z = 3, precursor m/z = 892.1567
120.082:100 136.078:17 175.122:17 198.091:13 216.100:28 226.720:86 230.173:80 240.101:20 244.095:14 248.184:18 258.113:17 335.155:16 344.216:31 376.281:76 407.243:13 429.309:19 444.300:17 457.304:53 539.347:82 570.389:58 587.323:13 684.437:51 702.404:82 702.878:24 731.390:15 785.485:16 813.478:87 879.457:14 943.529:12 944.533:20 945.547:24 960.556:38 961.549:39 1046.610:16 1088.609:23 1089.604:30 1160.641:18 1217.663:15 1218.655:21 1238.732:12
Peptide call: [TMT6plex]-NIINEFQEQGLNTELYYK[TMT6plex]
Confidence in the match: 99%
Molecular formula: C116[13C]8H190N26[15N]2O37
Theoretical neutral mass: 2673.4056 Da
Bond coverage: 12 of 17
Measured neutral mass: 2673.448 Da
Peak labels: 120.082 -> imm. F, 136.078 -> imm. Y, 198.091 -> internal NT-H2O, 216.100 -> internal NT, 230.173 -> intact tag, 240.101 -> internal QE-H2O, 244.095 -> internal NE, 258.113 -> internal QE, 344.216 -> b1, 376.281 -> y1, 429.309 -> a2, 457.304 -> b2, 539.347 -> y2, 570.389 -> b3, 684.437 -> b4, 702.404 -> y3, 785.485 -> a5, 813.478 -> b5, 943.529 -> b6-NH3, 944.533 -> y5, 945.547 -> y5 iso1, 960.556 -> b6, 961.549 -> b6 iso1, 1088.609 -> b7, 1089.604 -> b7 iso1, 1217.663 -> b8, 1218.655 -> b8 iso1

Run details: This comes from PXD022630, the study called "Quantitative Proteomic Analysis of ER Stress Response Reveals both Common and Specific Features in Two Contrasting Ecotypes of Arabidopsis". Species: Arabidopsis thaliana. The digestion used trypsin. The peptide ions were fragmented by HCD; the mass spectrometer was Q Exactive.